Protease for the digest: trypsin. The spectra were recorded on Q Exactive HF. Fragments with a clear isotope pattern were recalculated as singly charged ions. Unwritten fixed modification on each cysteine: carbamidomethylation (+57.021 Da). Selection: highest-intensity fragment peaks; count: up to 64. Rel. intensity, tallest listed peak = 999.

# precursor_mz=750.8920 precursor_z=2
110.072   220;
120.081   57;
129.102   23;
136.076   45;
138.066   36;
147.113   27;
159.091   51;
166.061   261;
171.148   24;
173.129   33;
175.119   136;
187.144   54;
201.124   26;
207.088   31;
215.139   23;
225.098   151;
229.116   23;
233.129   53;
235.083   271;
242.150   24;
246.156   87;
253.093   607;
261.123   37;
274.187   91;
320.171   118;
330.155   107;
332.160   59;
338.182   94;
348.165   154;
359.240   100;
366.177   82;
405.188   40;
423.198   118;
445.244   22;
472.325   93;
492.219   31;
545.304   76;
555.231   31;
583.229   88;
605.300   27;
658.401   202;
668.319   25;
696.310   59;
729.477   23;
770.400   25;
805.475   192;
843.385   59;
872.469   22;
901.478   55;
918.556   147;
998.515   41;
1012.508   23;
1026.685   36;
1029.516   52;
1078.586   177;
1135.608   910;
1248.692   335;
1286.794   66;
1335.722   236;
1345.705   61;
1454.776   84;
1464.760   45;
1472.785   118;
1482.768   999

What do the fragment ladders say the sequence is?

Precursor m/z = 750.8920, charge = 2+, neutral mass = 1499.769 Da.

Reading from the C-terminal end, the y series starts at water plus a proton (19.018):
y1 175.119: +156.101 = R
y2 246.156: +71.037 = A
y3 359.240: +113.084 = L/I
y4 472.325: +113.085 = L/I
y5 658.401: +186.076 = W
y6 805.475: +147.074 = F
y7 918.556: +113.081 = L/I
y8 1078.586: +160.030 = C(+57.02)
y9 1135.608: +57.022 = G
y10 1248.692: +113.084 = L/I
y11 1335.722: +87.030 = S
Difference between MH+ and the last y ion: 165.05 = H with the terminal +27.99

With a proton (1.007) as the starting point, the b ladder from the N-terminus reads:
b1 166.061: +165.054 = H with the terminal +27.99
b2 253.093: +87.032 = S
b3 366.177: +113.084 = L/I
b4 423.198: +57.021 = G
b5 583.229: +160.031 = C(+57.02)
b6 696.310: +113.081 = L/I
b7 843.385: +147.075 = F

Peptide: [+27.9949]-HSIGCLFWLLAR | calculated mass: 1499.771 Da. The masses do not tell L from I, so that choice is not read from the ladders.

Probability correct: 90%
Ion assignments: 175.119 is y1; 246.156 is y2; 359.240 is y3; 472.325 is y4; 658.401 is y5; 805.475 is y6; 918.556 is y7; 1078.586 is y8; 1135.608 is y9; 1248.692 is y10; 1335.722 is y11; 166.061 is b1; 253.093 is b2; 366.177 is b3; 423.198 is b4; 583.229 is b5; 696.310 is b6; 843.385 is b7; 235.083 is b2-H2O; 348.165 is b3-H2O; 405.188 is b4-H2O; 138.066 is a1; 225.098 is a2; 338.182 is a3; 555.231 is a5; 668.319 is a6; 173.129 is int(SI-CO); 201.124 is int(SI); 110.072 is imm. H; 120.081 is imm. F; 159.091 is imm. W